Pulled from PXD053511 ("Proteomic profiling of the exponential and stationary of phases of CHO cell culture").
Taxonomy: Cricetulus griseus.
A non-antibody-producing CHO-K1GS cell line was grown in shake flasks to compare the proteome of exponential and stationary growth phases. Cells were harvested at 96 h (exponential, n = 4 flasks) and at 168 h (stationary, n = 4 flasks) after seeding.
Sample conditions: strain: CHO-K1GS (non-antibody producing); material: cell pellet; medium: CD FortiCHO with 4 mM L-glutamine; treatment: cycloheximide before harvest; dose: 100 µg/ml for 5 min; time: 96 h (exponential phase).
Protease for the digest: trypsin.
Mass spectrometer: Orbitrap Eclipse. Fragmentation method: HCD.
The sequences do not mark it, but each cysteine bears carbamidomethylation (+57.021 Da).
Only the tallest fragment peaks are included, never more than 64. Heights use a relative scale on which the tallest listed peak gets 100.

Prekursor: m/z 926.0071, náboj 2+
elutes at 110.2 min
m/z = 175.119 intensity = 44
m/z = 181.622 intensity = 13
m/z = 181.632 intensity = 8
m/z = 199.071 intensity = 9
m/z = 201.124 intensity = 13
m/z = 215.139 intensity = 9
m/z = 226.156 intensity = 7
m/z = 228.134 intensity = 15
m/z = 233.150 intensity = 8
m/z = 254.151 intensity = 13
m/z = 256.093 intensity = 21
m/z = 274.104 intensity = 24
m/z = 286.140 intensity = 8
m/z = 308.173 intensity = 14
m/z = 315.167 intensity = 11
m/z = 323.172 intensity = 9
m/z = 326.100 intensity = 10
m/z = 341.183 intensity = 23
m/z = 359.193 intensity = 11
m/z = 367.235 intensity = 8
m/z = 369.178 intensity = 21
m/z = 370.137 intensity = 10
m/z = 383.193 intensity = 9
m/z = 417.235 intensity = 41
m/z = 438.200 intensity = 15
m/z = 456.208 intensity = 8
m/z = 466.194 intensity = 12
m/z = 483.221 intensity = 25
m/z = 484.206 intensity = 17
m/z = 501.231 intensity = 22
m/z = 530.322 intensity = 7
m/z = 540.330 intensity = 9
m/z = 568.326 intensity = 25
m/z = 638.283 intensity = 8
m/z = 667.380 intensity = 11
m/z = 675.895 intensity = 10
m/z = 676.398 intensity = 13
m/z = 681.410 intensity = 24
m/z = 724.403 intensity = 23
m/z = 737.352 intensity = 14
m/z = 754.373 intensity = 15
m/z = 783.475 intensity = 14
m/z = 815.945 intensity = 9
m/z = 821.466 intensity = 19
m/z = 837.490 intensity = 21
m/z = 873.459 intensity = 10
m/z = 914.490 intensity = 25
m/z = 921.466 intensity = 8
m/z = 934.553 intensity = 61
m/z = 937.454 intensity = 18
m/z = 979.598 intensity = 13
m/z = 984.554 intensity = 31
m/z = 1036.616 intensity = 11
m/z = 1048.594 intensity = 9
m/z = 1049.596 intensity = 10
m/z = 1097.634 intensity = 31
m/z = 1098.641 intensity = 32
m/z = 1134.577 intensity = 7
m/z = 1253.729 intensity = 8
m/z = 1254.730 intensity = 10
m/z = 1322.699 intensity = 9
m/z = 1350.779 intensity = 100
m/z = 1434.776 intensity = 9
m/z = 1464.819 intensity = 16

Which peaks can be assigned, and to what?
y2 +TL 233.15
y4 +PS 417.24
y5 +L 530.32
y6 +H 667.38
y7 +G 724.40
y8 +L 837.49
y9 +F 984.55
y10 +I 1097.63
y12 +GV 1253.73
y13 +P 1350.78
y13(2+) 675.90
y14 +N 1464.82
b3 +EGS 274.10
b5 +LN 501.23
b8 +PGV 754.37
b14 1434.78
y2-18 215.14
b3-18 256.09
b4-18 369.18
b5-18 483.22
b5-17 484.21
b7-17 638.28
b8-17 737.35
internal SL 201.12
internal LN 228.13
internal PGV 254.15
internal PST 286.14
internal LGH 308.17
internal SLN 315.17
internal PGVI 367.24
y13(2+) isotope 676.40
y10 isotope 1098.64
y12 isotope 1254.73

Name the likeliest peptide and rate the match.
EGSLNPGVIFLGHLPSTL (99%)